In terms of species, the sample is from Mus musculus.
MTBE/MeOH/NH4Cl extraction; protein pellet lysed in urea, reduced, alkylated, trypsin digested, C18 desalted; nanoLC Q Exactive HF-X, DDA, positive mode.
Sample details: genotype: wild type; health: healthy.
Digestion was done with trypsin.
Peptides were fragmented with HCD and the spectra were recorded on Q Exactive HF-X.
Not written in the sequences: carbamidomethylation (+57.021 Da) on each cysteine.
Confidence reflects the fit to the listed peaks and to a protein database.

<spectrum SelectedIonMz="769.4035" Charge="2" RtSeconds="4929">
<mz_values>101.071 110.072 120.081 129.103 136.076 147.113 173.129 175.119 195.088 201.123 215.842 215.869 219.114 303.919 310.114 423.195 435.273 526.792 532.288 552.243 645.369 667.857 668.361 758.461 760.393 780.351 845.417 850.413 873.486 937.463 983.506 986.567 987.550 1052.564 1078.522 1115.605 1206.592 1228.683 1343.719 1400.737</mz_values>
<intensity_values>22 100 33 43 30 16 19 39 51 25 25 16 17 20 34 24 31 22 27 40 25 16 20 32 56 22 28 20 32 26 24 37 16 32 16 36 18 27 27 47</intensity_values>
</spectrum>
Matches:
- HGDLELDILGAQTR: 99%
Molecular formula: C65H108N20O23; Matched intensity: 57%; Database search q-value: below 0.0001; Precursor neutral mass: 1536.792 Da; Order not shown by the fragments: G10-T13
Peak annotations:
175.12	y1
532.29	y5
645.37	y6
758.46	y7
873.49	y8
986.57	y9
1115.61	y10
1228.68	y11
1343.72	y12
1400.74	y13
195.09	b2
310.11	b3
423.20	b4
552.24	b5
780.35	b7
760.39	prec-H2O++
101.07	immonium Q
110.07	immonium H